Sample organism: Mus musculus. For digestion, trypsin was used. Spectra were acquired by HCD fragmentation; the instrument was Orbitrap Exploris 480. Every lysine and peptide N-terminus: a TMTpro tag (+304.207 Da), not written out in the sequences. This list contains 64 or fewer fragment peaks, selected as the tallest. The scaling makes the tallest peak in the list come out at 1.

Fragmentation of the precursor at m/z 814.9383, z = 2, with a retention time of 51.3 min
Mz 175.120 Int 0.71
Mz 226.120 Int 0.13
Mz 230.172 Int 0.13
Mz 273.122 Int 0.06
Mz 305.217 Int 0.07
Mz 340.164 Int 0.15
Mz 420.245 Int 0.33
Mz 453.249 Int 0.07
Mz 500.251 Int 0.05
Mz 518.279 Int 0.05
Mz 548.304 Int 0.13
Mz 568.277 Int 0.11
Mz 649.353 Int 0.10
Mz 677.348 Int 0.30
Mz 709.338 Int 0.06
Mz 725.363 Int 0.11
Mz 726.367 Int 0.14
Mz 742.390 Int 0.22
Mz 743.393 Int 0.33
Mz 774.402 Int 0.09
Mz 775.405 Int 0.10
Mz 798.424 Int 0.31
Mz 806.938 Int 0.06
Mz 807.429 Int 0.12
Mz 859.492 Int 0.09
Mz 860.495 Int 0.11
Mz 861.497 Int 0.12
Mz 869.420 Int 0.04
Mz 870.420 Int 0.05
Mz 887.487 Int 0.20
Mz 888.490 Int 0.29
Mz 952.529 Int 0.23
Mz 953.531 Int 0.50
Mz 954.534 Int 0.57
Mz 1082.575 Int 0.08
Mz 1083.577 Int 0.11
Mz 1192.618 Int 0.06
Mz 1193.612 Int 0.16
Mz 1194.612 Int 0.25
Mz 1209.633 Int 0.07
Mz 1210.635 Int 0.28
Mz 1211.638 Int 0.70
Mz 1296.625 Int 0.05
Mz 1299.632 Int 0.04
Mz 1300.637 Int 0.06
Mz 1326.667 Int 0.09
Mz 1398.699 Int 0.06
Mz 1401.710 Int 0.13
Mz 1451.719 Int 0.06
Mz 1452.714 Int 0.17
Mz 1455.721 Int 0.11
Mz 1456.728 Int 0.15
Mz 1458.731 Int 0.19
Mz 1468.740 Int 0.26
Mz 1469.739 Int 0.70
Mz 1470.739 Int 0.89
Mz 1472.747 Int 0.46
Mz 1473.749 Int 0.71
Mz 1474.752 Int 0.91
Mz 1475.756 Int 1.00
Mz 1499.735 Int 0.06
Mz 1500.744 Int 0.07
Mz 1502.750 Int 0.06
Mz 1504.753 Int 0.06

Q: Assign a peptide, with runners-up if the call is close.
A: DQEPIPQNIDR
Certainty: 0.99

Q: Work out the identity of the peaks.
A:
y1	175.120
y6	742.390
y8	952.529
y10	1209.633
b1	420.245
b2	548.304
b3	677.348
b4	774.402
b5	887.487
y2-NH3	273.122
y4-NH3	500.251
y6-NH3	725.363
a3	649.353
a5	859.492
cleaved tag	305.217

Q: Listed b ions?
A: b1, b2, b3, b4 and b5.